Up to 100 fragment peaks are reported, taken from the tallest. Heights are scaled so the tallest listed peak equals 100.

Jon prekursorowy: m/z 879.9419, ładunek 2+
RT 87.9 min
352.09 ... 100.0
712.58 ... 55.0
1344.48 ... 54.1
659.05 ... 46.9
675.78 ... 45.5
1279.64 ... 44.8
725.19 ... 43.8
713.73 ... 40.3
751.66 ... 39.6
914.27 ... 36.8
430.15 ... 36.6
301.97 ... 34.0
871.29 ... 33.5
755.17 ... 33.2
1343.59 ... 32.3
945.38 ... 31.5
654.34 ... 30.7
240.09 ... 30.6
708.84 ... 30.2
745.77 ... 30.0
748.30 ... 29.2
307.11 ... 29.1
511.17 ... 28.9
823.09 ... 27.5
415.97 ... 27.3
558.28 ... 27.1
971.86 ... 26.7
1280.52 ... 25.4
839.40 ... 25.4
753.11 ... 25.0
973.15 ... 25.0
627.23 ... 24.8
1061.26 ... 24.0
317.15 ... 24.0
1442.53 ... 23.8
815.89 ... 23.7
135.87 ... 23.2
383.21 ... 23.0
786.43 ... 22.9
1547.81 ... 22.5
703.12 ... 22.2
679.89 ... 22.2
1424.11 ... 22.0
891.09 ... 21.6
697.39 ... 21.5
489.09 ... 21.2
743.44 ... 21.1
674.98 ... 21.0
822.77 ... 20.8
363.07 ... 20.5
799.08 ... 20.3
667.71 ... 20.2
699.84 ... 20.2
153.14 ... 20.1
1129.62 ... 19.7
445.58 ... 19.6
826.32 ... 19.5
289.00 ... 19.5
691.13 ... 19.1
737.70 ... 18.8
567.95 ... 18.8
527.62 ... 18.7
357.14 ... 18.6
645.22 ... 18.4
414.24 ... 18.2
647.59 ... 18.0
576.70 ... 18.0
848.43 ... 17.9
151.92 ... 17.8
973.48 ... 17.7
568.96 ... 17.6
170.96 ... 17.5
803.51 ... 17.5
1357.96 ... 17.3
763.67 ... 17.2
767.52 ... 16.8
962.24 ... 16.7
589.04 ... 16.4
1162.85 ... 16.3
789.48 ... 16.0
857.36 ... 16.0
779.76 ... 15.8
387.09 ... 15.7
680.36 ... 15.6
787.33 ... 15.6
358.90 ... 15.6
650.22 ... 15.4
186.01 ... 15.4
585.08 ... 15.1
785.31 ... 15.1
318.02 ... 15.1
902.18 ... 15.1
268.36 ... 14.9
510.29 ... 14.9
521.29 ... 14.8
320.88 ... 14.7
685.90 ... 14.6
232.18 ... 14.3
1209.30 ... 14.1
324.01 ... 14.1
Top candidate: GGPGM[+15.9949]PEM[+15.9949]LAPTSAIIGK (90%)
Molecular formula: C75H127N19O25S2; Mass error: +0.0 ppm; Explained intensity: 16%; Species: Cupriavidus necator; Measured neutral mass: 1757.869 Da; Order not fixed by the main ion series: P6-L9, P11-A14, I16-K18
Fragment matches: 186.01 -> y2-H2O, 317.15 -> y3, 415.97 -> b5, 430.15 -> y4, 745.77 -> y14 2+, 786.43 -> y8, 823.09 -> y16 2+, 839.40 -> y9-H2O, 857.36 -> y9, 871.29 -> precursor-H2O 2+, 902.18 -> b9, 973.15 -> b10, 1343.59 -> y13, 1442.53 -> b15, 1547.81 -> y15

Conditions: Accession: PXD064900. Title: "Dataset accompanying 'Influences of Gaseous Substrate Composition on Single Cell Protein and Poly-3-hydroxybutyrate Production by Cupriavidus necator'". Biological source: Cupriavidus necator H16. The sample: strain: H16 (ATCC 17699); material: cell pellet; medium: defined minimal medium DSM 55 modified. Cleavage enzyme: trypsin. Note that the instrument was Orbitrap Fusion Lumos. Fragment masses are of low resolution, good to about 0.5 m/z.